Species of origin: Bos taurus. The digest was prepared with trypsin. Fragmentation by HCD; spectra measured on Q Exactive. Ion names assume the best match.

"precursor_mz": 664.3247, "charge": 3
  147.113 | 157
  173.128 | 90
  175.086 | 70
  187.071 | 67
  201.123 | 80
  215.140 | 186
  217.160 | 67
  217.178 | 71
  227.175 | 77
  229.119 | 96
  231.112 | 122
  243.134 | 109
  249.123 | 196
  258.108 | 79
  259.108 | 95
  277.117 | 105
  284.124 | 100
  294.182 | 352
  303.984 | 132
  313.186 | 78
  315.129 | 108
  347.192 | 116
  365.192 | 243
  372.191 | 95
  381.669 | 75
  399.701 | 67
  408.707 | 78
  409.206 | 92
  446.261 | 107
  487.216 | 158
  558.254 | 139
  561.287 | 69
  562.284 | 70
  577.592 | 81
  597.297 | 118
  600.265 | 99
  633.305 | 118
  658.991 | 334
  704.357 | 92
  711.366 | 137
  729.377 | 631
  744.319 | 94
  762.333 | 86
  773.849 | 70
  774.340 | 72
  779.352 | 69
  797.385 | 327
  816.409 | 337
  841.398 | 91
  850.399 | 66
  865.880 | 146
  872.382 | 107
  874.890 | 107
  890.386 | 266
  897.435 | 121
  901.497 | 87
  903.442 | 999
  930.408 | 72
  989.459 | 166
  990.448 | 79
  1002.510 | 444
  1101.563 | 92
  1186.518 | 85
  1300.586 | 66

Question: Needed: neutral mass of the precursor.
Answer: The value is 1989.952 Da, the product of (m/z − 1.00728) and 3.

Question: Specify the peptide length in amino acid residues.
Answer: It has 19 residues.

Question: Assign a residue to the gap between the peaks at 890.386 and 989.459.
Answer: The spacing comes out at 99.073. That corresponds to valine (V), residue mass 99.068.

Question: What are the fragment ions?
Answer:
y1 +K	147.113
y3 +AE	347.192
y4 +V	446.261
y5 +D	561.287
y7 +PA	729.377
y7++	365.192
y8 +S	816.409
y8++	408.707
y9 +S	903.442
y10 +V	1002.510
b2 +EF	277.117
b7	762.333
b8 +Q	890.386
b9 +V	989.459
y7-H2O	711.366
y8-H2O++	399.701
b2-H2O	259.108
b3-H2O	372.191
b4-H2O	487.216
b5-H2O	558.254
b7-H2O	744.319
b8-H2O	872.382
a2	249.123
DA internal	187.071
LD-CO internal	201.123
LD internal	229.119
EQ internal	258.108
PAD internal	284.124
GEQ internal	315.129

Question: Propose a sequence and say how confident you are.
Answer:
- EFLDAGEQVVSSPADVAEK - 0.99